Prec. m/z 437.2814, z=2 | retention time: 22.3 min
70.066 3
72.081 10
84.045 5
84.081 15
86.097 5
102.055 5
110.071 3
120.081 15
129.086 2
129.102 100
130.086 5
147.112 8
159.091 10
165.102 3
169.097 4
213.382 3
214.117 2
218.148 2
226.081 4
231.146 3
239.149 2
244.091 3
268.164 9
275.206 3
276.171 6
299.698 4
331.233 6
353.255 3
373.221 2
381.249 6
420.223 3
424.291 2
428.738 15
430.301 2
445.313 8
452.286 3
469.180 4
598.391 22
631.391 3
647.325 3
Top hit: FKPAVLAK
Certainty: 0.99
Elemental formula: C43H72N10O9 | Monoisotopic mass: 872.5484 Da | Mass error: -0.1 ppm | Intensity explained: 71% | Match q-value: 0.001
Ions assigned:
129.102 → y1-18
598.391 → y6
84.081 → imm(K-17)
120.081 → imm(F)
72.081 → imm(V)
268.164 → int. PAV
147.112 → y1
276.171 → b2
381.249 → int. PAVL
331.233 → y3
130.086 → y1-17
86.097 → imm(L/I)
299.698 → y6(2+)
452.286 → int. PAVLA
70.066 → imm(P)
218.148 → y2
430.301 → y4
214.117 → b4-17(2+)
373.221 → b3

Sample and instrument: Source organism: Maribacter sp. MAR_2009_72. Experimental condition: strain: MAR_2009_72 (DSM 29384); material: cells; medium: HaHa_100V with 0.3 g/L casamino acids; treatment: galactose; dose: 2 g/L; time: harvest at OD600 0.25. The proteins had been digested by trypsin. MS/MS on Q Exactive HF, fragmentation by HCD.